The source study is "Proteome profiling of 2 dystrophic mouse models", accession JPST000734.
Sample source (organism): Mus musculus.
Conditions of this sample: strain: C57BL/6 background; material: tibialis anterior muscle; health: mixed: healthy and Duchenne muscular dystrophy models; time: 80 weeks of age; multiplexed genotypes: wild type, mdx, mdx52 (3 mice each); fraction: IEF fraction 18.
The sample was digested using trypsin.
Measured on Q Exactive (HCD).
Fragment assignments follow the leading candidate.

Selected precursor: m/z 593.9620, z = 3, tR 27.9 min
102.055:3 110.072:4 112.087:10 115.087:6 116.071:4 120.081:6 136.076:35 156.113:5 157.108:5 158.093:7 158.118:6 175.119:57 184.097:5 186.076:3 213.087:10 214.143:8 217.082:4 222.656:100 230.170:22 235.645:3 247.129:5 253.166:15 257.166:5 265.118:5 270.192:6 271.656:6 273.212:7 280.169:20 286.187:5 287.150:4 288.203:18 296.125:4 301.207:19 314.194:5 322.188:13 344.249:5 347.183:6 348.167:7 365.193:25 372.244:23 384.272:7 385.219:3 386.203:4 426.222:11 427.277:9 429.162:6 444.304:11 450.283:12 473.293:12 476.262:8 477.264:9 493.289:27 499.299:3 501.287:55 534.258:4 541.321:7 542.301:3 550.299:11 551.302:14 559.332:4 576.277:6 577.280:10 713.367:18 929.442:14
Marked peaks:
222.656  y3²⁺
175.119  y1
501.287  b3
136.076  imm. Y
372.244  b2
230.170  cleaved tag
280.169  y4²⁺
301.207  b1
713.367  b5
929.442  b7
473.293  a3
444.304  y3
426.222  y6²⁺
213.087  internal PD
112.087  imm. R-NH3
427.277  y3-NH3
214.143  y3-NH3²⁺
541.321  y4-H2O
158.093  y1-NH3
273.212  a1
270.192  internal LR
429.162  internal PDTD
271.656  y4-NH3²⁺
157.108  y1-H2O
314.194  y2-NH3
344.249  a2
217.082  internal DT
534.258  y8²⁺
559.332  y4
102.055  imm. E
542.301  y4-NH3
385.219  internal N(deam)LR
Rank 1: (tmt)-AAEPDTDYEN(deam)LRR
Assignment confidence: near certain, 99%
PTMs: a TMT 6/10/11-plex tag on the N-terminus and deamidation on N10
Chemical formula: C72[13C]4H119N20[15N]O28
Calculated monoisotopic mass: 1778.8638 Da
Precursor error: +0.2 ppm
Cleavages seen: 8 of 12
Protein match: Ryanodine receptor 1 (Ryr1, E9PZQ0)
Organism: Mus musculus
Precursor neutral mass: 1778.864 Da
Residues whose order the peaks leave open: P4-D5, T6-D7, Y8-E9, L11-R12